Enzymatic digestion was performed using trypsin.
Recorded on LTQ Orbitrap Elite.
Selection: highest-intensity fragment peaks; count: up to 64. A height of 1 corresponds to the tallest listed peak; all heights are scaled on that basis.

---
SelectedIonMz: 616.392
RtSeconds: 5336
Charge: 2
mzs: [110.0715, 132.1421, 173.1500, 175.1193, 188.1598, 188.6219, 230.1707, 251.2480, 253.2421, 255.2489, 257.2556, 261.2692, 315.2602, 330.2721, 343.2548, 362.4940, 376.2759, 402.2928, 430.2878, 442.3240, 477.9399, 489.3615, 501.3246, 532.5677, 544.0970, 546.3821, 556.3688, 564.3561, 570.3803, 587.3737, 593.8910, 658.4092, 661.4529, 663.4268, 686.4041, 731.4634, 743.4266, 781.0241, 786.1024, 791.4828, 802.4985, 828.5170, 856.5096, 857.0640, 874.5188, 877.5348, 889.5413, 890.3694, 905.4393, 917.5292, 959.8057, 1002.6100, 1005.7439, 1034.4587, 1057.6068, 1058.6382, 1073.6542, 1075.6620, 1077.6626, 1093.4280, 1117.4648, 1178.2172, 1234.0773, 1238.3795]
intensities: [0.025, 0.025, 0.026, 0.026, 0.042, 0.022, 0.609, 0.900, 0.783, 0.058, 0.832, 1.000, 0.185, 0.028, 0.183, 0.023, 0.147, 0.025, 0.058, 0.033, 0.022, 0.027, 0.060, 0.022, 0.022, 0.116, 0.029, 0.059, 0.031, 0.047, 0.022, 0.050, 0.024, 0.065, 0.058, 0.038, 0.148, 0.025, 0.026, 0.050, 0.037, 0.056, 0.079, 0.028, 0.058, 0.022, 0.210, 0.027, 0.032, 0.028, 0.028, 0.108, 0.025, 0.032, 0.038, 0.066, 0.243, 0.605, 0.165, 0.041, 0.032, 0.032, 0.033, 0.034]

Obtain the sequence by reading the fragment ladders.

The precursor is at m/z 616.392, its charge is 2+, and its neutral mass is 1230.769 Da.

y series, reading in from the C-terminus, initial value water plus a proton (19.018):
y1 376.2759: +357.2581 = K(+229.16)
y2 489.3615: +113.0856 = L/I
y3 546.3821: +57.0206 = G
y5 731.4634: +185.0813 = a gap that could be A + N, or G + Q
y6 802.4985: +71.0351 = A
Remainder from the last y ion to MH+: 429.28 = a gap that could be L/I + S, or T + V, after taking off the terminal +229.16

b ions: N-terminus first, starting mass one proton (1.007):
b1 343.2548: +342.2475 = L/I with the terminal +229.16
b2 430.2878: +87.0330 = S
b3 501.3246: +71.0368 = A
b5 686.4041: +185.0795 = a gap that could be A + N, or G + Q
b6 743.4266: +57.0225 = G
b7 856.5096: +113.0830 = L/I
Remaining mass between the last b ion and MH+ - H2O: 357.26 = K(+229.16)

The steps fix [+229.1629]-LSA{185.0795}GLK[+229.1629], where a mass stands for residues that they leave open. Any L could be I.

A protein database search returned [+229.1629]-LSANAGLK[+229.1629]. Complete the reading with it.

NA accounts for the 185.0795 gap (calc. 185.080).
Its calculated mass is 1230.770 Da, and the precursor gives 1230.769.

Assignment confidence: very high
Explained peaks: 230.1707 [whole tag]; 315.2602 [a1]; 343.2548 [b1]; 743.4266 [b6]; 376.2759 [y1]; 546.3821 [y3]; 856.5096 [b7]; 501.3246 [b3]; 430.2878 [b2]; 686.4041 [b5]; 828.5170 [a7]; 658.4092 [a5]; 731.4634 [y5]; 802.4985 [y6]; 489.3615 [y2]; 402.2928 [a2]